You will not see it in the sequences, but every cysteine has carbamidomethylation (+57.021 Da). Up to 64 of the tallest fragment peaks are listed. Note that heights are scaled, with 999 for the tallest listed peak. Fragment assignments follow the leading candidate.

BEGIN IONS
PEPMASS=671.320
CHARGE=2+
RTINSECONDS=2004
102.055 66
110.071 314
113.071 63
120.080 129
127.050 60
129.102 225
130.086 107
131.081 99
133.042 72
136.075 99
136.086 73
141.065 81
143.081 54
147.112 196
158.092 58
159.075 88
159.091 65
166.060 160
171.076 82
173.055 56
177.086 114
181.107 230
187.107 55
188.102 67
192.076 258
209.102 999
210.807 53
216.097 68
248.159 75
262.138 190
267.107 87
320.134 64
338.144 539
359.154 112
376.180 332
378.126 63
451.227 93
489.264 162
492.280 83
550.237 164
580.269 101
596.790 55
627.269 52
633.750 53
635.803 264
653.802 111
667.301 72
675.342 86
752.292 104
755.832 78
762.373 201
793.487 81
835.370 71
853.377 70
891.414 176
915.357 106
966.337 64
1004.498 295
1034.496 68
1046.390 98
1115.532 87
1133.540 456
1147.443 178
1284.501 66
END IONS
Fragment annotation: y1+ +K 147.112, y2+ +D 262.138, y3+ +N 376.180, y4+ +I 489.264, y5+ +W 675.342, y6+ +S 762.373, y7+ +E 891.414, y8+ +L 1004.498, y9+ +E 1133.540, y10++ +H 635.803, b2+ +AH 209.102, b3+ +E 338.144, b4+ +L 451.227, b5+ +E 580.269, b6+ +S 667.301, b7+ +W 853.377, y1-H2O+ 129.102, y1-NH3+ 130.086, y3-NH3+ 359.154, y9-H2O+ 1115.532, b3-H2O+ 320.134, b7-H2O+ 835.370, a2+ 181.107, int(HE) 267.107, imm(E) 102.055, imm(H) 110.071, imm(W) 159.091
Putative IDs:
1) AHELESWINDK [99%]
Elemental formula: C59H88N16O20; Calculated mass: 1340.6361 Da; Matched intensity: 63%; Cleavages seen: 10 of 10; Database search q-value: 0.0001; Neutral mass: 1340.625 Da; Specificity: one end was not made by the enzyme

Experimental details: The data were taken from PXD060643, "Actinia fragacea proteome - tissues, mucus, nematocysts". This sample is of Actinia fragacea origin. Conditions of this sample: extract: SDT buffer protein extract, trypsin digest. Proteins were digested with trypsin. Spectra from Q Exactive HF, fragmentation method HCD.